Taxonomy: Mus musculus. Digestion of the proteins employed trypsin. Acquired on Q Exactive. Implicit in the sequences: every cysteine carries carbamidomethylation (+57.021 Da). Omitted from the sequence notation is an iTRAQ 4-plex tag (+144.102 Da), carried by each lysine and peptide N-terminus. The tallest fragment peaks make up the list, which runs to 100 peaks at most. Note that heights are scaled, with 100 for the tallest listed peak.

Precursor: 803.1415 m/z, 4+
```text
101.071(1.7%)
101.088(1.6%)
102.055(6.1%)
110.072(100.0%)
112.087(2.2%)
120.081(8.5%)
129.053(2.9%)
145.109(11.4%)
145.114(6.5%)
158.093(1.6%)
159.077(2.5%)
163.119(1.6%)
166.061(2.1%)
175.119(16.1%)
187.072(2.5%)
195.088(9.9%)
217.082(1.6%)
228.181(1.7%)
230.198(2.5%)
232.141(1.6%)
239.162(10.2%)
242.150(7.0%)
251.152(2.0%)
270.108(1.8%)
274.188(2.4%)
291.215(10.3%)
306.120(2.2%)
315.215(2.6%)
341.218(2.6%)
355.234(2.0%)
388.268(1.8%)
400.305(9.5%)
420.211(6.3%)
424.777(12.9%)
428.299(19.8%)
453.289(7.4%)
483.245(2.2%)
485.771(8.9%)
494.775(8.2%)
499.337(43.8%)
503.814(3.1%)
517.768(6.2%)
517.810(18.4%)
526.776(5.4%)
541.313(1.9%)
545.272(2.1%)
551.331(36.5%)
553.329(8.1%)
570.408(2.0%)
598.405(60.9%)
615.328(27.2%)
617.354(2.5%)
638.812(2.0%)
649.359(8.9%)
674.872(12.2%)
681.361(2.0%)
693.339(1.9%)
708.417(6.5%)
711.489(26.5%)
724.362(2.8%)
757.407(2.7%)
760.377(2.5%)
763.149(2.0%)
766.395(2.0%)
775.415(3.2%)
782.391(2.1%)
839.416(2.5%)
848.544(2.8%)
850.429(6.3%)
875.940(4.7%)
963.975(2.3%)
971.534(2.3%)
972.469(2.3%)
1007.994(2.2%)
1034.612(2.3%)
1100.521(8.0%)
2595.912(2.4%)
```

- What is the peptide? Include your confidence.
  1. LGIAVIHGEAQDAESDLVDGRHS(ph)PPM(ox)VR	0.90
2. LGIAVIHGEAQDAES(ph)DLVDGRHSPPM(ox)VR	0.10
Positional isomers that this scan does not fully resolve.

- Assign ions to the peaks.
  110.072 is imm. H; 598.405 is b5; 499.337 is b4; 551.331 is y5-CH4SO; 615.328 is y5; 711.489 is b6; 428.299 is b3; 517.810 is b9^2; 175.119 is y1; 424.777 is b7^2; 674.872 is b12^2; 145.109 is cleaved tag; 195.088 is internal HG; 400.305 is a3; 553.329 is b10^2; 453.289 is b8^2; 242.150 is internal GIA; 517.768 is y9-H3PO4^2; 102.055 is imm. E; 875.940 is b16^2; 848.544 is b7; 341.218 is internal GIAV; 315.215 is b2; 187.072 is internal GE; 159.077 is internal GE-CO; 230.198 is a1; 617.354 is b11^2; 274.188 is y2; 1034.612 is b9; 112.087 is imm. R-NH3; 782.391 is y14-H3PO4^2; 681.361 is y12-H3PO4^2; 766.395 is b14-NH3^2; 570.408 is a5; 251.152 is internal IH; 101.071 is imm. Q; 158.093 is y1-NH3; 217.082 is internal ES